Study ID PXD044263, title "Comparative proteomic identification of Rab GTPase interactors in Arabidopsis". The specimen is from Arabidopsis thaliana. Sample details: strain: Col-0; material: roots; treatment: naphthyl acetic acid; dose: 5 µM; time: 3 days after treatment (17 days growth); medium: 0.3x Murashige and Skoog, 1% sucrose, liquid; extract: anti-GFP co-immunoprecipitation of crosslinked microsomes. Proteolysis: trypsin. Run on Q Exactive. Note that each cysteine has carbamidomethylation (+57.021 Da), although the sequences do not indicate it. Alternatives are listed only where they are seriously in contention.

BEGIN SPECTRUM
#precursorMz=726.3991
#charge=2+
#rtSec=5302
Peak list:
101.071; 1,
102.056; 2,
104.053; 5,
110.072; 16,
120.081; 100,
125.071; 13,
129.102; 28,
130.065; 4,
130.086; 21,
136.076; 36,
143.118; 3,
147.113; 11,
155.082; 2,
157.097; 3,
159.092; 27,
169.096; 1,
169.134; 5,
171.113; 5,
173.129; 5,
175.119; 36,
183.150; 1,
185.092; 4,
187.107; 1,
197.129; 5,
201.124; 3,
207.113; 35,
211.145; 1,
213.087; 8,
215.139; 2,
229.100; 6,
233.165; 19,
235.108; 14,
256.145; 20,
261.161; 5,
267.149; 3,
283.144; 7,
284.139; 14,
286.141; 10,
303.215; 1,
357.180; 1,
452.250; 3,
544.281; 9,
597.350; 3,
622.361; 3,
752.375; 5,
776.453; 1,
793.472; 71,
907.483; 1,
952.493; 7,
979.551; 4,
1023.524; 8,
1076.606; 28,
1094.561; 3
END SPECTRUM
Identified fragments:
175.119,y1 +R
303.215,y2 +K
597.350,y4 +FF
793.472,y6 +PV
979.551,y7 +W
1076.606,y8 +P
261.161,b2 +LF
776.453,y6-NH3
233.165,a2
169.134,internal-PV-CO
185.092,internal-DP-CO
197.129,internal-PV
213.087,internal-DP
256.145,internal-PW-CO
284.139,internal-PW
120.081,immonium F
159.092,immonium W
Ranking:
* LFDPWPVFFKR | 90%
PTMs: none; Monoisotopic mass: 1450.7761 Da; Intensity explained: 56%; Bond coverage: 7 of 10; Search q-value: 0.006; Neutral mass: 1450.784 Da; Stretches of unproven order: L1-F2, P6-V7